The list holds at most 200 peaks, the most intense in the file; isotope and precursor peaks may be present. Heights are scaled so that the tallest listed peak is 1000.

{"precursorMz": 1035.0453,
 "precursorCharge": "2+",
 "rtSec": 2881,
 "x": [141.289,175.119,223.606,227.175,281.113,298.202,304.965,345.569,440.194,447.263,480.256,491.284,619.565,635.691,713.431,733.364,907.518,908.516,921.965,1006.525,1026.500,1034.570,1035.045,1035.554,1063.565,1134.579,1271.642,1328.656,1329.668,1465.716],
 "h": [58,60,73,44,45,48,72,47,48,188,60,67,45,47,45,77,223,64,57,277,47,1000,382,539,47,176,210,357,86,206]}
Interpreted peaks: 175.119 = y1, 227.175 = b2, 480.256 = y4, 491.284 = b4, 733.364 = y14++, 921.965 = y17++, 1006.525 = y10, 1035.045 = precursor++, 1035.554 = precursor++ isotope, 1063.565 = b9, 1134.579 = y11, 1271.642 = y12, 1328.656 = y13, 1329.668 = y13 isotope, 1465.716 = y14
Sequences that fit:
1. LLYTLHGHQGPATTVAFSR - 99%
Modified residues: none; Chemical formula: C94H145N27O26; Explained intensity: 56%; Bonds covered: 9 of 18; Neutral mass: 2068.076 Da; Residues the ladder does not order: Y3-T4, G10-V15, A16-S18

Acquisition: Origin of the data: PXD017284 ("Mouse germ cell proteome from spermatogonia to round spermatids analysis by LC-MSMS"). Derived from Mus musculus. Recorded for this sample: material: male germ cells; fraction: fraction 5. Cleavage enzyme: trypsin. Run on Q Exactive HF, fragmented with HCD.